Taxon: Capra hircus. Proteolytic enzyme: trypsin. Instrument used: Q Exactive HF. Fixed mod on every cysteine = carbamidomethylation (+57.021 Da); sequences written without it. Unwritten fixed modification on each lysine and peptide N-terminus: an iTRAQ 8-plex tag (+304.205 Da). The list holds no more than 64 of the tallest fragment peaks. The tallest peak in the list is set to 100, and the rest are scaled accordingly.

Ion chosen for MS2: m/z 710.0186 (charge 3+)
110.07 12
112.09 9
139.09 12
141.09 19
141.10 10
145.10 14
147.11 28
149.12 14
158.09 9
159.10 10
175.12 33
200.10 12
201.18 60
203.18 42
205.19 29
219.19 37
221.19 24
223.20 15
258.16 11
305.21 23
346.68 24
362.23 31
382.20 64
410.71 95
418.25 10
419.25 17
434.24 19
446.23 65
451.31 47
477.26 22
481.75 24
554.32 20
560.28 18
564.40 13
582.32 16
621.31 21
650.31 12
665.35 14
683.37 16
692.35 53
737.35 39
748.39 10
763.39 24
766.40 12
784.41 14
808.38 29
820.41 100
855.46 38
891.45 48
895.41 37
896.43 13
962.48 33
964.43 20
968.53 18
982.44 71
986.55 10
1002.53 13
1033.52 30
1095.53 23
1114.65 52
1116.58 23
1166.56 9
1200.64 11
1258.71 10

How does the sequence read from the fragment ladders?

Precursor m/z = 710.0186, charge = 3+, neutral mass = 2127.034 Da.

Here is the y series, read from the C-terminus and starting from water plus a proton (19.018):
y1 175.12: +156.10 = R
y 434.24: +259.12 = unidentified residues
y 650.31: +216.07 = a gap consistent with D + T, or E + S
y 737.35: +87.04 = S
y 808.38: +71.03 = A
y 895.41: +87.03 = S
y 982.44: +87.03 = S
y 1095.53: +113.09 = L/I
y 1166.56: +71.03 = A
Beyond the last y ion, up to the whole peptide (MH+): 961.48 = unidentified residues

b ladder, read from the N-terminal end, beginning with a proton (1.007):
b1 362.23: +361.22 = G with the terminal +304.21
b2 477.26: +115.03 = D
b4 621.31: +144.05 = a gap consistent with G + S
b5 692.35: +71.04 = A
b6 763.39: +71.04 = A
b7 820.41: +57.02 = G
b8 891.45: +71.04 = A
b9 962.48: +71.03 = A
b10 1033.52: +71.04 = A

These steps get as far as GD<gap 144.05>AAGAAALSSAS<gap 216.07><gap 259.12>R, leaving the gaps open. Leu and Ile weigh the same, so both are written L.

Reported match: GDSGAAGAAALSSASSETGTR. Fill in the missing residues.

Gap 144.05 -> SG (144.053)
Gap 216.07 -> SE (216.075)
Gap 259.12 -> TGT (259.117)
The whole peptide comes to 2127.035 Da, against 2127.034 measured.

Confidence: almost certain, 99%
Annotation:
820.41 b7
982.44 y10
692.35 b5
891.45 b8
737.35 y7
895.41 y9
175.12 y1
962.48 b9
362.23 b1
1033.52 b10
808.38 y8
763.39 b6
1095.53 y11
305.21 intact tag
477.26 b2
621.31 b4
964.43 y10-H2O
434.24 y4
650.31 y6
200.10 int GAA
258.16 y2-H2O
112.09 imm. R-NH3
1166.56 y12
158.09 y1-NH3